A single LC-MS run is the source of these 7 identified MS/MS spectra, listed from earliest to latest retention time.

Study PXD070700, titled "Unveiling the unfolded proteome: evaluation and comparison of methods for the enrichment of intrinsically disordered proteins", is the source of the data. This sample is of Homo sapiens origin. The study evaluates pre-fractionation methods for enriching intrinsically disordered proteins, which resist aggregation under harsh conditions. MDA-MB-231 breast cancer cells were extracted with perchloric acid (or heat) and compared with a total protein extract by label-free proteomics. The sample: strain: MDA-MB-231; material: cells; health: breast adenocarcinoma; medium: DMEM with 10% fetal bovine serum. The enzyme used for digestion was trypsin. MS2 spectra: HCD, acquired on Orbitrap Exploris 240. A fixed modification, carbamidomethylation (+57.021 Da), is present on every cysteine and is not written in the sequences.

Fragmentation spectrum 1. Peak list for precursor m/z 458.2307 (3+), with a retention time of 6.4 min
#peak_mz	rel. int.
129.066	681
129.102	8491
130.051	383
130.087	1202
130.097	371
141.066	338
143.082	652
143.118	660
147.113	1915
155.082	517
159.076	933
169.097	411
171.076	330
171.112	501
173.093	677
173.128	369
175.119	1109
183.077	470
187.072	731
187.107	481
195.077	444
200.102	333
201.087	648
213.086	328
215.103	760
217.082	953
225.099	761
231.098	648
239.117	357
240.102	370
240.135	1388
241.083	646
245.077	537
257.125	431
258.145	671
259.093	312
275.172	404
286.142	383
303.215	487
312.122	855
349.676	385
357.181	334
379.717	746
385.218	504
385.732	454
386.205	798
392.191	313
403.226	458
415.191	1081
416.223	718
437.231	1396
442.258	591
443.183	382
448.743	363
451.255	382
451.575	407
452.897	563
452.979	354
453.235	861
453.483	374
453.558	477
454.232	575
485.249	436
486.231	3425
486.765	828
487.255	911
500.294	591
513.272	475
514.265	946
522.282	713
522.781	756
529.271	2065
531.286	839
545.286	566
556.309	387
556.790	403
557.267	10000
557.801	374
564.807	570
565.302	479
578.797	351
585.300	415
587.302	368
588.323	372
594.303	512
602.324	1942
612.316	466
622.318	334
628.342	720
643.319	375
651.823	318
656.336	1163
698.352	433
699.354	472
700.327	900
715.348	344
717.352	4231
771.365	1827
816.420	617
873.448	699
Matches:
1. REEAAVDAQQQK - very likely, 90%
Modified residues: none
Elemental formula: C55H93N19O22
Explained intensity: 51%
Order taken from the database: R1-E3
Fragment annotation:
m/z 557.267: b5
m/z 129.102: y1-H2O
m/z 717.352: y6
m/z 486.231: b4
m/z 529.271: a5
m/z 602.324: y5
m/z 147.113: y1
m/z 771.365: b7
m/z 130.087: y1-NH3
m/z 656.336: b6
m/z 415.191: b3
m/z 514.265: y4-NH3
m/z 700.327: y6-NH3
m/z 531.286: y4
m/z 386.205: y3-NH3
m/z 628.342: a6
m/z 258.145: y2-NH3
m/z 816.420: y7
m/z 385.218: y3-H2O
m/z 403.226: y3
m/z 585.300: y5-NH3
m/z 275.172: y2

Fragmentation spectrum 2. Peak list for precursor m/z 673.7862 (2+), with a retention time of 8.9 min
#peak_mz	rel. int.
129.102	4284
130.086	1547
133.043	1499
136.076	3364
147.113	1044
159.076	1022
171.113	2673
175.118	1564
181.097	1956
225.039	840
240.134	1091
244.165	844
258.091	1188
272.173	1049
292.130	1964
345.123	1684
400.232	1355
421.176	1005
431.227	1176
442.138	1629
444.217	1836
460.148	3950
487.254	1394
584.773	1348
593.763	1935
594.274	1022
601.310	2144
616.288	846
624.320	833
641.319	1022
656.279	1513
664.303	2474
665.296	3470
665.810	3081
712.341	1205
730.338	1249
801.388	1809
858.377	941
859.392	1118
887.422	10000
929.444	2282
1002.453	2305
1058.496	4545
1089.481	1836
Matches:
1. CPSDPDSTSQPR - near certain, 99%
Modified residues: only the fixed ones
Elemental formula: C52H83N17O23S
Explained intensity: 40%
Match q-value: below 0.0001
Order taken from the database: P5-T8
Fragment annotation:
m/z 887.422: y8
m/z 460.148: b4
m/z 1002.453: y9
m/z 593.763: y11²⁺
m/z 444.217: y8²⁺
m/z 1089.481: y10
m/z 345.123: b3
m/z 442.138: b4-H2O
m/z 175.118: y1
m/z 133.043: a1
m/z 487.254: y4
m/z 400.232: y3
m/z 584.773: y11-H2O²⁺
m/z 258.091: b2
m/z 272.173: y2

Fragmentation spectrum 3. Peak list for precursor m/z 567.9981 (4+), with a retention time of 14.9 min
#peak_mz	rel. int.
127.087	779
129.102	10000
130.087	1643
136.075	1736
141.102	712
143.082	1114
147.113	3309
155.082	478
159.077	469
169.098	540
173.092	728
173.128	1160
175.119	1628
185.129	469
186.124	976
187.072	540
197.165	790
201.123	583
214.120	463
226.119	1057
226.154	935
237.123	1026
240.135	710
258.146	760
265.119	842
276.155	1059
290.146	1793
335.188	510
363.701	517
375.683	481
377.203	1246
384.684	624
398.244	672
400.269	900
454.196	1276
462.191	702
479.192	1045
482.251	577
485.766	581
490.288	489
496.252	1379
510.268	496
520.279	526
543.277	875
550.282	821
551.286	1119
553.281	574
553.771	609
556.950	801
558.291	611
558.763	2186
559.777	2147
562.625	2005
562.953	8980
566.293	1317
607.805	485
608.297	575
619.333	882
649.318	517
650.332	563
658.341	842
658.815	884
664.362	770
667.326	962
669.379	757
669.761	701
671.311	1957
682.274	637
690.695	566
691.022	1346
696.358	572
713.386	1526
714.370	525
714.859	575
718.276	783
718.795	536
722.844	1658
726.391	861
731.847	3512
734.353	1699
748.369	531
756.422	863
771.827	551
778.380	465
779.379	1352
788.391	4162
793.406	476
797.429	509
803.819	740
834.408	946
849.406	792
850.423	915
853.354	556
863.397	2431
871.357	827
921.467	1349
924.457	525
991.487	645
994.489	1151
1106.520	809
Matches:
1. APKPDGPGGGPGGSHM(ox)GGNYGDDR - very likely, 90%
Modified residues: oxidation on M16
Elemental formula: C92H137N31O35S
Explained intensity: 11%
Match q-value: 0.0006
Order taken from the database: A1-P2, K3-G6, G12-M16, G17-Y20, G21-D22
Fragment annotation:
m/z 290.146: y2
m/z 136.075: imm Y
m/z 175.119: y1
m/z 566.293: b6
m/z 479.192: y14³⁺
m/z 834.408: b10
m/z 718.276: y14²⁺
m/z 803.819: y17²⁺
m/z 141.102: a2
m/z 462.191: y4
m/z 669.761: y13²⁺
m/z 853.354: y8
m/z 169.098: b2
Likely also present: KIEQVDKEDEITEK [z=3] - y1 147.113, y2 276.155, y3 377.203, y4 490.288, y5 619.333, b6 713.386, y6 734.353, y7 863.397, y9 1106.520

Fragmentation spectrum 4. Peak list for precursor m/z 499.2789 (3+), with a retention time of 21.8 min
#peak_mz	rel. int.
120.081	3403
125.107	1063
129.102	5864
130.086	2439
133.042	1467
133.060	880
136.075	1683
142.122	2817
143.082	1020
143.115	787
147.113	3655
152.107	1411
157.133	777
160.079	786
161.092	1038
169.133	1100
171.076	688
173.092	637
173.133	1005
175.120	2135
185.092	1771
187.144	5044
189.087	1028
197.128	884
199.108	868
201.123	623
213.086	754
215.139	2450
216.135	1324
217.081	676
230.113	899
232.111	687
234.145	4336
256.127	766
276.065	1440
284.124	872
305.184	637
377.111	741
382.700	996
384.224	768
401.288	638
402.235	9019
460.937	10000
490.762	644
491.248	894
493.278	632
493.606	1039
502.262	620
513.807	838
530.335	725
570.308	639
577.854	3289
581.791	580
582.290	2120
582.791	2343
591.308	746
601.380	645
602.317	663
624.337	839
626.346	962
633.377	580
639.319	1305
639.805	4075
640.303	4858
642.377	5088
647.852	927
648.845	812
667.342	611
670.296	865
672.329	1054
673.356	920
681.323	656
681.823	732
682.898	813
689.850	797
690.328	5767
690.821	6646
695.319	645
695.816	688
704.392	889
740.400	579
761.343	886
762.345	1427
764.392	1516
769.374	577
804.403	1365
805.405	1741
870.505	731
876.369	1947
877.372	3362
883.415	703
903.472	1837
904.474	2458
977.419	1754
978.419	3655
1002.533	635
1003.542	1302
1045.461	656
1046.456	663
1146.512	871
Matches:
1. DPEKRPTAAELLR - very likely, 90%
Modified residues: none
Elemental formula: C64H110N20O21
Explained intensity: 17%
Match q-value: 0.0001
Order taken from the database: P6-A9
Fragment annotation:
m/z 460.937: y12³⁺
m/z 642.377: y11²⁺
m/z 577.854: y10²⁺
m/z 175.120: y1
m/z 185.092: a2
m/z 493.606: precursor-NH3³⁺
m/z 513.807: y9²⁺
m/z 213.086: b2
m/z 870.505: y8
m/z 530.335: y4
m/z 401.288: y3
m/z 493.278: precursor-H2O³⁺
m/z 633.377: y11-H2O²⁺

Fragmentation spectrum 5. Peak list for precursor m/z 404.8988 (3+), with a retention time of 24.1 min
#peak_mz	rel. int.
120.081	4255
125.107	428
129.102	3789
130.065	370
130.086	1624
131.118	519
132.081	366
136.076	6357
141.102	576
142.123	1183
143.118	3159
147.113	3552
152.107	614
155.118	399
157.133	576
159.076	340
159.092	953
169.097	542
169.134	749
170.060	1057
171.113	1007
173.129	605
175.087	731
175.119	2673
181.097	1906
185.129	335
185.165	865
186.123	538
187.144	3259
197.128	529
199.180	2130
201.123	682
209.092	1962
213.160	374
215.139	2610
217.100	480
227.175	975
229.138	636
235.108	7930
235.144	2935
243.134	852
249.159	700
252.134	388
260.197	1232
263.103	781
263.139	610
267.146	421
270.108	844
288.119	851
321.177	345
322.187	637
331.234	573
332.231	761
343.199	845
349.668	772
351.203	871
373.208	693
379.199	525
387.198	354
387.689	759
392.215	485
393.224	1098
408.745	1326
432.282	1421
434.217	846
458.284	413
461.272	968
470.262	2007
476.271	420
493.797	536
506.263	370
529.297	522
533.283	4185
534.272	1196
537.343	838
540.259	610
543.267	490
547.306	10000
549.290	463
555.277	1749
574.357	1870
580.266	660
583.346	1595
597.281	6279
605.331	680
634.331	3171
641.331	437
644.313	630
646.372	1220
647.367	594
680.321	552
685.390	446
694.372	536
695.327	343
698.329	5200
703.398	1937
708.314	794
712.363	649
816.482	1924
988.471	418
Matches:
1. EPAVLELEGKK - very likely, 90%
Modified residues: none
Elemental formula: C54H93N13O18
Explained intensity: 16%
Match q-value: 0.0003
Order taken from the database: E1-P2, A3-V4, G9-K10
Fragment annotation:
m/z 129.102: y1-H2O
m/z 147.113: y1
m/z 209.092: b2-H2O
m/z 703.398: y6
m/z 816.482: y7
m/z 574.357: y5
m/z 130.086: y1-NH3
m/z 408.745: y7²⁺
m/z 461.272: y4
m/z 343.199: y6-H2O²⁺
m/z 332.231: y3
m/z 493.797: y9²⁺
m/z 379.199: b4-H2O
m/z 685.390: y6-H2O

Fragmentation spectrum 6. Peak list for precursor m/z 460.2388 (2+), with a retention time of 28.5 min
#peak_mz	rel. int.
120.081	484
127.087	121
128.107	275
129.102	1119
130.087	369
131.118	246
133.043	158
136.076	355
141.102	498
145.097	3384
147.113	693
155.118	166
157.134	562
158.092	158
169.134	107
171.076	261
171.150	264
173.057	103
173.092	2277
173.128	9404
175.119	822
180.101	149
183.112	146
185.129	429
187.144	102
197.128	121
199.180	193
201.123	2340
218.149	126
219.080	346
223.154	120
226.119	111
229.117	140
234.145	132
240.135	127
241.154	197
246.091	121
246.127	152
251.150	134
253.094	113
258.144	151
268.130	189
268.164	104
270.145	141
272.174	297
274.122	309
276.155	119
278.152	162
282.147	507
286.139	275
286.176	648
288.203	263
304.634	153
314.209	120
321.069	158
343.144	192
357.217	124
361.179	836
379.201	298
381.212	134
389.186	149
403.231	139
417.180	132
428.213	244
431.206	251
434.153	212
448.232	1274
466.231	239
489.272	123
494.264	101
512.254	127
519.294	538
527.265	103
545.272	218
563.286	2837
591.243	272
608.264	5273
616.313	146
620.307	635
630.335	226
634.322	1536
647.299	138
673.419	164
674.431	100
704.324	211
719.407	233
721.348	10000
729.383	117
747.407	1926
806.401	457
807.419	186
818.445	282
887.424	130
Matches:
1. LWMNVEK - very likely, 90%
Modified residues: none
Elemental formula: C42H66N10O11S
Explained intensity: 7%
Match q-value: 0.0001
Order taken from the database: N4-V5
Fragment annotation:
m/z 129.102: y1-H2O
m/z 147.113: y1
m/z 620.307: y5
m/z 806.401: y6
m/z 130.087: y1-NH3
m/z 272.174: a2
m/z 431.206: b3
m/z 258.144: y2-H2O
m/z 357.217: y3-H2O
m/z 489.272: y4
m/z 276.155: y2
Likely also present: SILCCLR [z=2] - y1 175.119, b2 201.123, y2 288.203, b3 314.209, y3 448.232, y4 608.264, y5 721.348

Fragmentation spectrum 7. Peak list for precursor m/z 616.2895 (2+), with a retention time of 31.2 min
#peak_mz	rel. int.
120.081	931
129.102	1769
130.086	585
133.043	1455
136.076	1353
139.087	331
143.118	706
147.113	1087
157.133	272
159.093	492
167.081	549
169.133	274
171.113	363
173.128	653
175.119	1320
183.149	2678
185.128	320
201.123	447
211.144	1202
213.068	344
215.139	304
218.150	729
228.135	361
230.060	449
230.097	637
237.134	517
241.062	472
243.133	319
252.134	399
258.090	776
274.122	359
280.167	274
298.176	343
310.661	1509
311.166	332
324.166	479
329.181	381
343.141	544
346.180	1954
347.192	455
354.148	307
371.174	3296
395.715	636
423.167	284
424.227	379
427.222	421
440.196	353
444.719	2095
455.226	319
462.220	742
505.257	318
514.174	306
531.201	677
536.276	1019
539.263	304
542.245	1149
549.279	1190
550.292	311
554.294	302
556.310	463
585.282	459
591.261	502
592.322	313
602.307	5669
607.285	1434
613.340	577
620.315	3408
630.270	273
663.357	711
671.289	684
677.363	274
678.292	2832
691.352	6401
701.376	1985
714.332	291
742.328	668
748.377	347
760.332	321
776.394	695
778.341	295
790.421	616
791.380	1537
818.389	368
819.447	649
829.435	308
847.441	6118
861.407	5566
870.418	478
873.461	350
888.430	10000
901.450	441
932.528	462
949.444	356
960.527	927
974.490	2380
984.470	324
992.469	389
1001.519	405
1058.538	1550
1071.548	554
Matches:
1. CPICVPCGLR - near certain, 99%
Modified residues: only the fixed ones
Elemental formula: C50H86N16O14S3
Explained intensity: 26%
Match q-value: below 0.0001
Order taken from the database: C7-L9
Fragment annotation:
m/z 602.307: y5
m/z 861.407: y7
m/z 371.174: b3
m/z 974.490: y8
m/z 701.376: y6
m/z 133.043: a1
m/z 607.285: precursor-H2O²⁺
m/z 175.119: y1
m/z 536.276: y9²⁺
m/z 258.090: b2
m/z 531.201: b4
m/z 230.097: a2
m/z 1071.548: y9
m/z 585.282: y5-NH3
m/z 505.257: y4
m/z 630.270: b5
Likely also present: HVSPAGAAVGIPLSEDEAK [z=3] - y1 147.113, y2 218.150, b2 237.134, b3 324.166, y3 347.192, y4 462.220, b6 549.279, y5 591.261, b7 620.315, y6 678.292, b8 691.352, b9 790.421, y7 791.380, b10 847.441, y8 888.430, b11 960.527, y9 1001.519, y10 1058.538